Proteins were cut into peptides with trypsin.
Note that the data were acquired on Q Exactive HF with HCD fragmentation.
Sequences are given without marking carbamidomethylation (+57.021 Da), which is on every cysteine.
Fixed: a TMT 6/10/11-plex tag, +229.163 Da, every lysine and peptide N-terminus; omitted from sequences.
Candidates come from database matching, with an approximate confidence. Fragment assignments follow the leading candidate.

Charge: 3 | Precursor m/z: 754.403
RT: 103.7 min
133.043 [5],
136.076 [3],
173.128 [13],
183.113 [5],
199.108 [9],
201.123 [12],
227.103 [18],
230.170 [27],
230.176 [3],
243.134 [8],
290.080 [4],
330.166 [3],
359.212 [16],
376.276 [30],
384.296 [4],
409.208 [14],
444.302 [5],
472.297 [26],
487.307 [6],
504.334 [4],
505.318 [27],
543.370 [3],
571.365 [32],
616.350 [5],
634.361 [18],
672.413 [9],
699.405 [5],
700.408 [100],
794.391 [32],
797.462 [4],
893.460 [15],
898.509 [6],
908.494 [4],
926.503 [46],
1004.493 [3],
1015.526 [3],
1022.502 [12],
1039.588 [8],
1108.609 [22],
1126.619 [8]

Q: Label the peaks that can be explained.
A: immonium C(cam) = 133.043, internal LS-28 = 173.128, internal LS-18 = 183.113, internal EP-28 = 199.108, internal LS = 201.123, internal EP = 227.103, tag ion = 230.170, internal EL = 243.134, internal CE = 290.080, internal ELS = 330.166, b1 = 359.212, y1 = 376.276, a2 = 444.302, b2 = 472.297, y2-18 = 487.307, y2 = 505.318, a3 = 543.370, b3 = 571.365, y3-18 = 616.350, y3 = 634.361, a4 = 672.413, b4 = 700.408, y4 = 794.391, b5 = 797.462, y5 = 893.460, a6 = 898.509, b6-18 = 908.494, b6 = 926.503, y6-18 = 1004.493, y6 = 1022.502, b7 = 1039.588, b8-18 = 1108.609, b8 = 1126.619

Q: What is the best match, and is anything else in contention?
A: EIVEPELSIEVCEEK 0.99

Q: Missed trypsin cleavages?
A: Count: 0.